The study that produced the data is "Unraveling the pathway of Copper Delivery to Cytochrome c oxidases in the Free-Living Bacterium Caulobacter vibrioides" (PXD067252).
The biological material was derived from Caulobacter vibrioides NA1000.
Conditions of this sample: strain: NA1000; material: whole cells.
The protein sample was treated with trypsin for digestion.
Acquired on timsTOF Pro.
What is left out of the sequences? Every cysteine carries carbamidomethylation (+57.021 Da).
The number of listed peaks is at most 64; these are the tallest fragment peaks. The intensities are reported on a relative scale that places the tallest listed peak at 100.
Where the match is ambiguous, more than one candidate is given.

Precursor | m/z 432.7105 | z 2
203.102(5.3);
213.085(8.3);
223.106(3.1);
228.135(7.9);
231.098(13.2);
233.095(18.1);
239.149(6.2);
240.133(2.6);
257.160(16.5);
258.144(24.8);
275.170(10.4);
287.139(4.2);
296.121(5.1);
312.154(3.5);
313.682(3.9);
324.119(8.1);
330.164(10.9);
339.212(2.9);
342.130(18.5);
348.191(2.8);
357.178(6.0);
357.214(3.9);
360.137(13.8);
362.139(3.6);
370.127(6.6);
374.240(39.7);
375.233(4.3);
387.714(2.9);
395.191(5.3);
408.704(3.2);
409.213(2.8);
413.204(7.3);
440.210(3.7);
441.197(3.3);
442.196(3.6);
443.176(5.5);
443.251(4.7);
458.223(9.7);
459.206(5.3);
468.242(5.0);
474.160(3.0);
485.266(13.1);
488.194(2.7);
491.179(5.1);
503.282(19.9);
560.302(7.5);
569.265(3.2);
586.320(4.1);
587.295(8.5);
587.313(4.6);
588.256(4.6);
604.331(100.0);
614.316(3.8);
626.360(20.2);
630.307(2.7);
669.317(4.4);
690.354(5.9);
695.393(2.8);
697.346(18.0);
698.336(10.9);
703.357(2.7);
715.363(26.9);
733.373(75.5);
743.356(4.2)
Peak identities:
- 275.17: y2
- 374.24: y3
- 503.28: y4
- 604.33: y5
- 733.37: y6
- 362.14: b3
- 491.18: b4
- 257.16: y2-H2O
- 258.14: y2-NH3
- 357.21: y3-NH3
- 485.27: y4-H2O
- 586.32: y5-H2O
- 587.30: y5-NH3
- 715.36: y6-H2O
- 233.10: a2
- 203.10: int. ET-CO
- 213.09: int. ET-H2O
- 228.14: int. VQ
- 231.10: int. ET
- 312.15: int. TEV-H2O
- 330.16: int. TEV
- 357.18: int. EVQ
- 458.22: int. TEVQ
- 459.21: int. ETEV
Suggested sequence: METEVQK
Match probability: 0.99
Lower-ranked matches: n/a
Modified residues: none
Calculated mass: 863.4059 Da
Precursor mass error: +0.7 ppm
Bonds covered: 5 of 6
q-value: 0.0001
From protein: Ribosome-recycling factor (frr, B8GWS0)
Position in protein: 159-165
Protein's organism: Caulobacter vibrioides
Measured neutral mass: 863.406 Da